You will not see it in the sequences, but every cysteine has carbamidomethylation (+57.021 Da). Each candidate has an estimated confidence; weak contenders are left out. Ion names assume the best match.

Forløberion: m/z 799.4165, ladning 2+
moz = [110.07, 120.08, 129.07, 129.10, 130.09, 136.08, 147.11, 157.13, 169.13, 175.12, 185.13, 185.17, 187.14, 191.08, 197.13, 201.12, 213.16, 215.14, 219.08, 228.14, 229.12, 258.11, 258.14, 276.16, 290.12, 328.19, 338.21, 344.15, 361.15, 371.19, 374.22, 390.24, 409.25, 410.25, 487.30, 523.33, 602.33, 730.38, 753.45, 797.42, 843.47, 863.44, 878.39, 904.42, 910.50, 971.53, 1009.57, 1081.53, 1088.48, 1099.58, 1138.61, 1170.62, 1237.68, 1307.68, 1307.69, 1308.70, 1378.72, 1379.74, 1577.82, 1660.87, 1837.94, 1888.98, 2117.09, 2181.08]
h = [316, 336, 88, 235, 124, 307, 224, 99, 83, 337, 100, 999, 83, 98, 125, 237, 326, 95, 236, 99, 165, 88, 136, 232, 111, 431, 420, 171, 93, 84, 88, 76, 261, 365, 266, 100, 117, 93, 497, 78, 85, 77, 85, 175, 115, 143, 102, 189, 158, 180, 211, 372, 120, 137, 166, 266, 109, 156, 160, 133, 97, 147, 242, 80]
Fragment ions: y1 175.12, y7 797.42, y8 910.50, y9 1009.57, y10 1138.61, y11 1237.68, b2 219.08, b3 290.12, b4 361.15, a2 191.08, imm. Y 136.08
Leading candidate: M[+15.9949]AAAVEVLTLGTYSR (very high)
Modified residues: oxidation on M1; Mass error: +0.2 ppm; Matched intensity: 15%; Cleavages seen: 8 of 14; Measured neutral mass: 1596.818 Da

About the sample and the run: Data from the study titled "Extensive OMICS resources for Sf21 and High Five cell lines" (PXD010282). Species in the dataset: Spodoptera frugiperda and Trichoplusia ni. Sample details: strain: Sf21; material: cells; extract: tryptic peptides, high pH reversed-phase prefractionated; method: MaxQuant Andromeda peak list, HCD FTMS. Enzymatic digestion was performed using trypsin. Peaks come from MaxQuant's processed lists, in which most multiply charged fragments are given as 1+.